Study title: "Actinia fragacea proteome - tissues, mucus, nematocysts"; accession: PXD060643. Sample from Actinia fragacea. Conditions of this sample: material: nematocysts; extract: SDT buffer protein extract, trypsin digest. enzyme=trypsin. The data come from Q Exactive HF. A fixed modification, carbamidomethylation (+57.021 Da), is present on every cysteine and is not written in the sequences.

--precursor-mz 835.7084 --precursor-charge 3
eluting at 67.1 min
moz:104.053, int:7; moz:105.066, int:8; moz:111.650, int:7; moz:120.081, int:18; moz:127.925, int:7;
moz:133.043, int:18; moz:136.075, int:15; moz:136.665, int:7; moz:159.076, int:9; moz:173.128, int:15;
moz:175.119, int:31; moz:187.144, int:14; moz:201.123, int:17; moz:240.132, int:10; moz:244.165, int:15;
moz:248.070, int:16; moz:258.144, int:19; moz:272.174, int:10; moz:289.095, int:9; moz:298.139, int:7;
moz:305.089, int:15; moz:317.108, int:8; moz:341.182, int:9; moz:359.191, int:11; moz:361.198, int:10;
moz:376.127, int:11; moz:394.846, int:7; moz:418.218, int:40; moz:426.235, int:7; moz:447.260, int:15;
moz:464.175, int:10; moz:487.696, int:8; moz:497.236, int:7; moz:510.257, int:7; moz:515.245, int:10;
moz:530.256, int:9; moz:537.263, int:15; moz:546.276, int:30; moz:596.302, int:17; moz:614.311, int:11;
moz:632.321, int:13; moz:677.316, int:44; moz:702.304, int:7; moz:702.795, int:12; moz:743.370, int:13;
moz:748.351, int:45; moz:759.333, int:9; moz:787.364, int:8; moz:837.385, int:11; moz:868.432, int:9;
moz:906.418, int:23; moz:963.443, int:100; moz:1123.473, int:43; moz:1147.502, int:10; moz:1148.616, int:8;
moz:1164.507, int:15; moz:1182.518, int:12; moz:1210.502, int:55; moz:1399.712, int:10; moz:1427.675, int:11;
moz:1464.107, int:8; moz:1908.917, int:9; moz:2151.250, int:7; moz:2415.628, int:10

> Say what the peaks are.
- 104.053: imm. M
- 120.081: imm. F
- 133.043: imm. C(cam)
- 159.076: b2
- 173.128: VT-CO internal
- 175.119: y1
- 201.123: VT internal
- 240.132: b3-H2O
- 248.070: SC internal
- 258.144: b3
- 289.095: CGA internal
- 305.089: SCG internal
- 317.108: SND internal
- 341.182: b4-H2O
- 359.191: b4
- 361.198: y2
- 376.127: SCGA internal
- 418.218: y3
- 464.175: FSND internal
- 515.245: b6-H2O
- 546.276: y4
- 614.311: b7-H2O
- 632.321: b7
- 677.316: y5
- 748.351: y6
- 906.418: y8
- 963.443: y9
- 1123.473: y10
- 1164.507: b12-H2O
- 1182.518: b12
- 1210.502: y11

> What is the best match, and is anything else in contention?
TGVTSSVFSNDSLSCGASAMQGWR
Estimated probability: 0.99

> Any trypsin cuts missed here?
None were missed.